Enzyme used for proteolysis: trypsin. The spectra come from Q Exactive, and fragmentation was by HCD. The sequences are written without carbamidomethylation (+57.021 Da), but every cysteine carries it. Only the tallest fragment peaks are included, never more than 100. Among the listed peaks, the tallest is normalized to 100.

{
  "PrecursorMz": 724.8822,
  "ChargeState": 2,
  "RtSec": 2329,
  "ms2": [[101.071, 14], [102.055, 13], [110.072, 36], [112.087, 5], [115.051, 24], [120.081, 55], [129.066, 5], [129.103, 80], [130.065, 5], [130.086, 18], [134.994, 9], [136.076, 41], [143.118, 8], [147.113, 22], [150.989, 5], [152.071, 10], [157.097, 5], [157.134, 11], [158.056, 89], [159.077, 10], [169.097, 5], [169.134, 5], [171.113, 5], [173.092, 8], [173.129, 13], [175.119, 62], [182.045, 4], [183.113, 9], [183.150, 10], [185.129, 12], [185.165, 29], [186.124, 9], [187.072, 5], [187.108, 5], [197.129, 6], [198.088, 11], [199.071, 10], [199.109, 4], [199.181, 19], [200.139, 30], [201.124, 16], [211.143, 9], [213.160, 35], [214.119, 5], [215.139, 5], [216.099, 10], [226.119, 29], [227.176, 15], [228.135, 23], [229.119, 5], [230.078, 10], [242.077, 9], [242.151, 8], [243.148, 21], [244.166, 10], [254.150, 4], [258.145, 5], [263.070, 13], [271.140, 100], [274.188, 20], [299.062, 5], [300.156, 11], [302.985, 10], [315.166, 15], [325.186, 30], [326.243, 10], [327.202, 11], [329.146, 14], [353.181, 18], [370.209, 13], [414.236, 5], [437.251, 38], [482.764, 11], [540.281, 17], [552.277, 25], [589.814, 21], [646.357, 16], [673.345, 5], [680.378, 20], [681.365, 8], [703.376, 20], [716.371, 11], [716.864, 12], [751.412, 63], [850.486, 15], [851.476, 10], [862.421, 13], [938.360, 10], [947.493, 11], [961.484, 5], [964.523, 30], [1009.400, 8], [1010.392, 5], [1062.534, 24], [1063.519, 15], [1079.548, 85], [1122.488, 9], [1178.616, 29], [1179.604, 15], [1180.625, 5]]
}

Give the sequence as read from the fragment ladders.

The precursor at m/z 724.8822, charge 2+, has a neutral mass of 1447.750 Da.

y series | from C-terminus | start H2O + H+ (19.018):
y1 175.119: +156.101 = R
y2 274.188: +99.069 = V
y3 437.251: +163.063 = Y
y4 552.277: +115.026 = D
y5 680.378: +128.101 = K
y6 751.412: +71.034 = A
y7 850.486: +99.074 = V
y8 964.523: +114.037 = N
y9 1079.548: +115.025 = D
y10 1178.616: +99.068 = V
Spacing between the final y ion and MH+: 270.14 = possibly N + R (order not shown)

b series read N-terminus first; origin at a proton (1.007):
b1 158.056: +157.049 = N with the terminal +43.01
b2 271.140: +113.084 = L/I
b3 370.209: +99.069 = V

We match the spectrum to (+43.01)-NLVDNVAKDYVR, calculated mass 1447.742 Da. These steps cannot tell L from I.

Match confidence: high
Fragment ions: y1 at 175.119 | y2 at 274.188 | y3 at 437.251 | y4 at 552.277 | y5 at 680.378 | y6 at 751.412 | y7 at 850.486 | y8 at 964.523 | y8++ at 482.764 | y9 at 1079.548 | y9++ at 540.281 | y10 at 1178.616 | y10++ at 589.814 | y11++ at 646.357 | b1 at 158.056 | b2 at 271.140 | b3 at 370.209 | y8-NH3 at 947.493 | y9-NH3 at 1062.534 | b3-NH3 at 353.181 | a2 at 243.148 | p-NH3++ at 716.371 | int VA-CO at 143.118 | int VA at 171.113 | int LV-CO at 185.165 | int NV-CO at 186.124 | int AK at 200.139 | int LV at 213.160 | int NV at 214.119 | int DN at 230.078 | int AKD at 315.166 | int VDN at 329.146 | int VAKD at 414.236 | immonium R-NH3 at 112.087 | immonium Y at 136.076